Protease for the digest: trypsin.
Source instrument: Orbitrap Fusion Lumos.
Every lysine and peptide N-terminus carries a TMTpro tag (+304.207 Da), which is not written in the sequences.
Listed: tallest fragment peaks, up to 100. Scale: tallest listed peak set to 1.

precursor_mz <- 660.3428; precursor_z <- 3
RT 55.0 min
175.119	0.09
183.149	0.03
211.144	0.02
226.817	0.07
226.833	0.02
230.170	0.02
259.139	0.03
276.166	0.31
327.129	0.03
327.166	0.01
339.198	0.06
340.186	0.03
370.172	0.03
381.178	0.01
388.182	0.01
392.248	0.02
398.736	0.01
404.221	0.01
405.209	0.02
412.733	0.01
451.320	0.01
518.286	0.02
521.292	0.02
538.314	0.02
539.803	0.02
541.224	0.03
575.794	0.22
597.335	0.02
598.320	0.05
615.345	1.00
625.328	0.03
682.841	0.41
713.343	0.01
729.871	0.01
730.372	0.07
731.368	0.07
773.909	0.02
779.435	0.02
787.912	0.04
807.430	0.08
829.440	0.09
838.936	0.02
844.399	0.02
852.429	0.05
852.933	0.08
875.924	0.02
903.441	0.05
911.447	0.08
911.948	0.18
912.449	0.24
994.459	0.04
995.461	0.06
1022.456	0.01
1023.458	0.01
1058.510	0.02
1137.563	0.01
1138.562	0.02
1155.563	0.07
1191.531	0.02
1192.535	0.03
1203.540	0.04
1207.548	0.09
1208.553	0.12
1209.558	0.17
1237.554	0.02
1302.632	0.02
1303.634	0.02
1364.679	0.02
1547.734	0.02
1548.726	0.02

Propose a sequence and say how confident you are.
SERFPNDVDPIETR (prob. 99%)

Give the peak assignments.
y1 (175.12), internal-PI-CO (183.15), internal-PI (211.14), y2-NH3 (259.14), y2 (276.17), internal-PND (327.13), b3(2+) (339.20), internal-PIE (340.19), y3-NH3 (388.18), b1 (392.25), b4-NH3(2+) (404.22), y3 (405.21), b4(2+) (412.73), b2 (521.29), internal-PNDVD (541.22), b7(2+) (575.79), y5-H2O (597.34), y5-NH3 (598.32), y5 (615.35), b8(2+) (625.33), b9(2+) (682.84), y6-NH3 (713.34), y12(2+) (729.87), y6 (730.37), b10(2+) (731.37), b11(2+) (787.91), b4-NH3 (807.43), y7 (829.44), b12(2+) (852.43), b12(2+) isotope (852.93), y9 (1058.51), y10-H2O (1137.56), y10 (1155.56), y11 (1302.63), y11 isotope (1303.63), b9 (1364.68)